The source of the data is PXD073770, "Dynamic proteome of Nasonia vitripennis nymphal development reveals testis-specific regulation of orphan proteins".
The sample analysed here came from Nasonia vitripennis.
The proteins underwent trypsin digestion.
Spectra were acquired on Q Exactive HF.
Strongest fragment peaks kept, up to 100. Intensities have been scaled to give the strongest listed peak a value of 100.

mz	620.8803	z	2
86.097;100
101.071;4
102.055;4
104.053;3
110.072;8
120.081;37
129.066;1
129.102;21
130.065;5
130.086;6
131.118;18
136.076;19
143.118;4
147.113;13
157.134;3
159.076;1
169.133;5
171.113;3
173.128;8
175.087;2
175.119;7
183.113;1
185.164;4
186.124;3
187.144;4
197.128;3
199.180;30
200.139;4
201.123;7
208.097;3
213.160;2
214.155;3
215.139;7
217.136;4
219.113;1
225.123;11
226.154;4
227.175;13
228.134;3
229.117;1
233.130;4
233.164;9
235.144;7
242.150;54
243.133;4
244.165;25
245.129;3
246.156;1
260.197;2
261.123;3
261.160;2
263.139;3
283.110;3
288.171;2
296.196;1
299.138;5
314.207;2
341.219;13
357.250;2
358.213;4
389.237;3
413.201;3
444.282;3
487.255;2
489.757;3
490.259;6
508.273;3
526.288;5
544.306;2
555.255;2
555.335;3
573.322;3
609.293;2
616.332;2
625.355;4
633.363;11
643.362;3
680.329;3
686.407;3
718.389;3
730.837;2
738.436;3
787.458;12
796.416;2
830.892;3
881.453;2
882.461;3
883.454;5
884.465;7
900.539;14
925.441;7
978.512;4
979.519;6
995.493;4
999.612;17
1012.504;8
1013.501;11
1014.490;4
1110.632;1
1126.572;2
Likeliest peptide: LQVITLESIPK (confidence 0.99)
PTMs: none
Molecular formula: C57H101N13O17
Bonds covered: 9 of 10
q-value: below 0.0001
Neutral mass: 1239.746 Da
Residues the ladder does not order: L1-Q2
Annotation:
- immonium L/I, 86.097
- immonium Q, 101.071
- immonium E, 102.055
- y1-H2O, 129.102
- y1-NH3, 130.086
- y1, 147.113
- a2, 214.155
- b2-NH3, 225.123
- y2-H2O, 226.154
- b2, 242.150
- y2, 244.165
- internal VIT-H2O, 296.196
- internal VIT, 314.207
- b3, 341.219
- y3, 357.250
- y4, 444.282
- y10-H2O++, 555.335
- y5, 573.322
- y6, 686.407
- y7, 787.458
- y8, 900.539
- y9, 999.612
- y10-NH3, 1110.632
Apparently also in the isolation window: FLPYLQC(cam)GIK (2+, m/z 619.84): y2 260.197, b2 261.160, b3 358.213, y6 718.389, y7 881.453, y8 978.512